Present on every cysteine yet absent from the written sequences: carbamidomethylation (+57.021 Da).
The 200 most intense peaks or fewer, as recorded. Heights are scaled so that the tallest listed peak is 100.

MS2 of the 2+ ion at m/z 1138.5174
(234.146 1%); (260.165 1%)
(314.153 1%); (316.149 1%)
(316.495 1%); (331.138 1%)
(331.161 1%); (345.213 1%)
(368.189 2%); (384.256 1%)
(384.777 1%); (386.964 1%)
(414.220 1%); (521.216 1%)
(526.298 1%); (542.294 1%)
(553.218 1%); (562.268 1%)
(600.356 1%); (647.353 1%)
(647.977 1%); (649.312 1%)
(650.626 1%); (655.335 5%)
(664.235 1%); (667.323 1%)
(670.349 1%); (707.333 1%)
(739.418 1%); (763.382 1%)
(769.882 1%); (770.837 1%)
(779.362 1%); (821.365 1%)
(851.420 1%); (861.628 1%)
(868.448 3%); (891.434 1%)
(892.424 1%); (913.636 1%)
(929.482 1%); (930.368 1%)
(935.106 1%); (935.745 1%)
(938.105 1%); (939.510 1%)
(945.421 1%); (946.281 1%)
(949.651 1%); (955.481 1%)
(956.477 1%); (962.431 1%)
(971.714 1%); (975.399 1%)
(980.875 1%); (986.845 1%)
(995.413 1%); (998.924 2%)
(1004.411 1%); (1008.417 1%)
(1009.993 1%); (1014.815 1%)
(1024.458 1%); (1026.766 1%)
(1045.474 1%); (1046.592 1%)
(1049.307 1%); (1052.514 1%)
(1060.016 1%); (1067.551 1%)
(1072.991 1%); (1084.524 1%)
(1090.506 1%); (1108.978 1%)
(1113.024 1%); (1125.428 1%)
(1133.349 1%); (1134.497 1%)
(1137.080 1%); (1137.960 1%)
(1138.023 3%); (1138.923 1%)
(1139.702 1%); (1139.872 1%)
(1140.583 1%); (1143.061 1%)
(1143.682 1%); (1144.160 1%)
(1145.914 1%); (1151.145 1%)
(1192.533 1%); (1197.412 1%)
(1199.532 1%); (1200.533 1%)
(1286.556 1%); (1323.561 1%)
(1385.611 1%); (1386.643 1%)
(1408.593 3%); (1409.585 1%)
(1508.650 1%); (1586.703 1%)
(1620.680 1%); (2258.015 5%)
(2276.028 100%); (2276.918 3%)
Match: GGQAVLENVSEDGEELSGCLGR
How sure: highly likely, 90%
Other candidates: none in contention
Chemical formula: C91H150N28O38S
Precursor error: -8.1 ppm
Matched intensity: 63%
Cleavages seen: 9 of 21
Protein: N-acylglucosamine 2-epimerase (RENBP, Q2KIS1)
Observed mass: 2275.020 Da
Stretches of unproven order: G1-L6, N8-V9, G13-E14, E15-L16, G18-R22
Ion assignments: 526.30 -> b6+ | 562.27 -> y5+ | 649.31 -> y6+ | 655.34 -> b7+ | 851.42 -> b9-NH3+ | 868.45 -> b9+ | 891.43 -> y8+ | 955.48 -> b10+ | 956.48 -> b10+ isotope | 1072.99 -> y20-NH3++ | 1084.52 -> b11+ | 1192.53 -> y11+ | 1199.53 -> b12+ | 1200.53 -> b12+ isotope | 1385.61 -> b14+ | 1408.59 -> y13+ | 1409.59 -> y13+ isotope | 2276.03 -> prec+

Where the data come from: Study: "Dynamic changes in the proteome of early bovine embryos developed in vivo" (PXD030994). Taxon: Bos taurus. Sample details: strain: Holstein (donor dams); material: pooled embryos; setting: developed in vivo; time: blastocyst. Protein cleavage by trypsin. Instrument of acquisition: timsTOF Pro.